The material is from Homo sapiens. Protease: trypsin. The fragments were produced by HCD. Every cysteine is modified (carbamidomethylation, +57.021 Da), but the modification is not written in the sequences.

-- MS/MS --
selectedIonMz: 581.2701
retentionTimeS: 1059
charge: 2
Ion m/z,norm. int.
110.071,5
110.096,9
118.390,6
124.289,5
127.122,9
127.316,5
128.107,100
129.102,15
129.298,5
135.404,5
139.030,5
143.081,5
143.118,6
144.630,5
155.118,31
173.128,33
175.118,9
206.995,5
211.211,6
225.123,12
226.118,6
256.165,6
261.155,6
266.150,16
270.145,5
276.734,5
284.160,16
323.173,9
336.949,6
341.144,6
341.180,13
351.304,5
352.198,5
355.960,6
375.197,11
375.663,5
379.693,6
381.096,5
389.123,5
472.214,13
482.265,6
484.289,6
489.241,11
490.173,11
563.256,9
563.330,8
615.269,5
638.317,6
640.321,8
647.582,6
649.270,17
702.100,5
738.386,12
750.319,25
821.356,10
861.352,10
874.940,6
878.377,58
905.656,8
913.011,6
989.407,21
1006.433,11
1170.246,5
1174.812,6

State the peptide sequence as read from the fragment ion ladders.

With a charge of 2+, the precursor at m/z 581.2701 amounts to 1160.526 Da as a neutral molecule.

y series | from C-terminus | start H2O + H+ (19.018):
y2 261.155: +242.137 = a gap that may be E + L/I, or K + N (this step gives no order)
y3 375.197: +114.042 = N
y4 489.241: +114.044 = N
y5 649.270: +160.029 = C(+57.02)
y6 750.319: +101.049 = T
y7 821.356: +71.037 = A
y8 878.377: +57.021 = G
y9 1006.433: +128.056 = Q
Going from the last y ion to the whole peptide (MH+): 155.10 = L/I with the terminal +42.01

b series, read from the N-terminus, starting from a proton (1.007):
b(n) 284.160: +283.153 = a gap that this step does not resolve
b(n) 341.180: +57.020 = G

The steps fix (+42.01)-LQGATCNN[242.137], where a mass stands for residues that they leave open. Each L may be isoleucine.

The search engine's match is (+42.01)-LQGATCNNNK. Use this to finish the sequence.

242.137 = NK (calculated 242.138)
Its calculated mass is 1160.524 Da, and the precursor gives 1160.526.

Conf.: 99%
Peaks accounted for: 261.155 (y2); 375.197 (y3); 489.241 (y4); 649.270 (y5); 750.319 (y6); 375.663 (y6^2); 821.356 (y7); 878.377 (y8); 1006.433 (y9); 284.160 (b2); 341.180 (b3); 129.102 (y1-H2O); 472.214 (y4-NH3); 861.352 (y8-NH3); 989.407 (y9-NH3); 266.150 (b2-H2O); 323.173 (b3-H2O); 128.107 (a1); 256.165 (a2); 389.123 (internal-CNN); 490.173 (internal-TCNN)